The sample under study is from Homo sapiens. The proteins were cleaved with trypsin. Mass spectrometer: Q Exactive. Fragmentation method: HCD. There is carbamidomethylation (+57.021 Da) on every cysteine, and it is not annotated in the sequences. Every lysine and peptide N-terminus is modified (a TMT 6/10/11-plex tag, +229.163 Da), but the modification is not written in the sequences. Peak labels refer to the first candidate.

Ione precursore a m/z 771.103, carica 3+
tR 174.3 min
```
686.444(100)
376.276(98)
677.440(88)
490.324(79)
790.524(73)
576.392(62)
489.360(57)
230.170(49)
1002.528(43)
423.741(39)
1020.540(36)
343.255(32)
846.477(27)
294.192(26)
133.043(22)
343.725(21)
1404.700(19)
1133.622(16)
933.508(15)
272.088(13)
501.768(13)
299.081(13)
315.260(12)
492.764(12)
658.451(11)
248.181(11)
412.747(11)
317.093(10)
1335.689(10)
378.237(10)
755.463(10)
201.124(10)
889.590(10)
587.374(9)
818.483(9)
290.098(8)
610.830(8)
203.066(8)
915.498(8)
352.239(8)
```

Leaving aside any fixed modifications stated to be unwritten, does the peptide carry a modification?
Nope.

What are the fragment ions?
ion	m/z
b4	686.444
y1	376.276
y4	677.440
b2	490.324
y5	790.524
y3	576.392
y2	489.360
intact tag	230.170
b7-H2O	1002.528
b7	1020.540
b1	343.255
b5	846.477
C(cam) immonium	133.043
b11-H2O	1404.700
b8	1133.622
b6	933.508
int SDS-H2O	272.088
a1	315.260
a4	658.451
b10	1335.689
int SL	201.124
y6	889.590
b3	587.374
a5	818.483
int SDS	290.098
int SD	203.066
b6-H2O	915.498

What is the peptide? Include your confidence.
#1 IFPVCSSLSDSVITSLK (very high, 99%)

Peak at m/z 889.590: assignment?
At m/z 889.590 the ion is y6, which denotes the last 6 residues (VITSLK), charge 1+.